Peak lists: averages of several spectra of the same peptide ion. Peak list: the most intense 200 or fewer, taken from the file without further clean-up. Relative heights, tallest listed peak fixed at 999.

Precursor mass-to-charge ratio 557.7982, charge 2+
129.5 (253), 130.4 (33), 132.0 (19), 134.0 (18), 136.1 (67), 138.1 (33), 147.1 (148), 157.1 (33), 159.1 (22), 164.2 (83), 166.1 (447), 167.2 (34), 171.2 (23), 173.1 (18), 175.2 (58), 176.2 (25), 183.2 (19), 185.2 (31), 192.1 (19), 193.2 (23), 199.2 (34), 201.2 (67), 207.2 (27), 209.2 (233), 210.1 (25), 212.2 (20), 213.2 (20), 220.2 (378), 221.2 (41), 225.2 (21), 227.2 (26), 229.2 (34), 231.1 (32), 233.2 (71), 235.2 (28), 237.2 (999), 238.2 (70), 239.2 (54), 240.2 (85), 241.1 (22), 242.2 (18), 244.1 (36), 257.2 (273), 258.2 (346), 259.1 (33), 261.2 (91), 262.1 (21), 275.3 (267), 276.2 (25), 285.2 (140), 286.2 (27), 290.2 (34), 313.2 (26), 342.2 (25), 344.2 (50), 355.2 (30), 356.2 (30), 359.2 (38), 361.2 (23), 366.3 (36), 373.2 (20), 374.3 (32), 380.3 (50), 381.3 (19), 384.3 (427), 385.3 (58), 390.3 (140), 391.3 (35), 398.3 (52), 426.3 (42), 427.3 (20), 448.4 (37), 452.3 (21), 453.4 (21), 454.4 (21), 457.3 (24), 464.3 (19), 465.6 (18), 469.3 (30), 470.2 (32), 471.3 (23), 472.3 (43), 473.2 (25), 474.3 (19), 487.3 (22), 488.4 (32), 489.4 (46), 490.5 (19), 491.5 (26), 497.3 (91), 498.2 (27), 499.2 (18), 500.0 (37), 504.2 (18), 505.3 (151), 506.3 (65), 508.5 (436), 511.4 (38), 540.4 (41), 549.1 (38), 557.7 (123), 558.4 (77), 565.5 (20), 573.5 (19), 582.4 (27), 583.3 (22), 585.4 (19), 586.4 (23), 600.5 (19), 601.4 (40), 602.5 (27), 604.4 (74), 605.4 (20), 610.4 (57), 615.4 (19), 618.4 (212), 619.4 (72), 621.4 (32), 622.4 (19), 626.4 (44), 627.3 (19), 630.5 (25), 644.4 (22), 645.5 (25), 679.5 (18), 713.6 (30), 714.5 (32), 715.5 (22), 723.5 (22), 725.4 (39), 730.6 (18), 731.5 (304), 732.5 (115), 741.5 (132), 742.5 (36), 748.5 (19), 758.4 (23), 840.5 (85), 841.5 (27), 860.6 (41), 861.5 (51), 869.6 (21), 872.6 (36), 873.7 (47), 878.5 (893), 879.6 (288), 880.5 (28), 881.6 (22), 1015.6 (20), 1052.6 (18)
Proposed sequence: VHFLLDDQK 0.99
Formula: C51H79N13O15 | Theoretical neutral mass: 1113.5819 Da | Cleavages seen: 8 of 8
Peak annotations:
b2: 237.2
y7: 878.5
y8++: 508.5
b3: 384.3
y2-NH3: 258.2
y6: 731.5
y7 13C: 879.6
y2-H2O: 257.2
y2: 275.3
a2: 209.2
y5: 618.4
y4: 505.3
y1: 147.1
y3: 390.3
y6 13C: 732.5
b4: 497.3
b7: 840.5
y5 13C: 619.4
y4 13C: 506.3
b3 13C: 385.3
b5: 610.4
y7-NH3: 861.5
y7-H2O: 860.6
b6: 725.4
y3 13C: 391.3
b7 13C: 841.5
b4 13C: 498.2
y4-H2O: 487.3
y8: 1015.6

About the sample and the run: The origin of the sample is Zea mays. Fragmentation | HCD. MS2 resolution: low (0.5 m/z tolerance).